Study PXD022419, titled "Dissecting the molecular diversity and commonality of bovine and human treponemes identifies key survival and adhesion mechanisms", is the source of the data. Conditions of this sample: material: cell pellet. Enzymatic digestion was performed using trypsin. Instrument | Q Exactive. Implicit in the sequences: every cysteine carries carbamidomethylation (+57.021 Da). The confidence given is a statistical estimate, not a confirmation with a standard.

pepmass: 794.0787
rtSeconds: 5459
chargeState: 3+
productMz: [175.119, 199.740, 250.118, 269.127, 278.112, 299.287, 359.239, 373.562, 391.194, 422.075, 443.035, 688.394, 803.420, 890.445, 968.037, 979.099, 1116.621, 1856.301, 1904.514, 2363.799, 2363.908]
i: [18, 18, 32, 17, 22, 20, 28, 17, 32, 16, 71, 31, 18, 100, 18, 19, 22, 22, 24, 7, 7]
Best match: NYLLSDTASDAILLSDITDALR (fairly confident, 90%)
PTMs: none
Mass error: -1.1 ppm
Intensity explained: 54%
Protein: Signal peptide peptidase SppA, 67K type (HMPREF9195_01271, A0AA87TF01)
Residues: 81-102
Assigned peaks:
y8	890.445
a2	250.118
b3	391.194
y6	688.394
y3	359.239
b2	278.112
y10	1116.621
y1	175.119
y7	803.420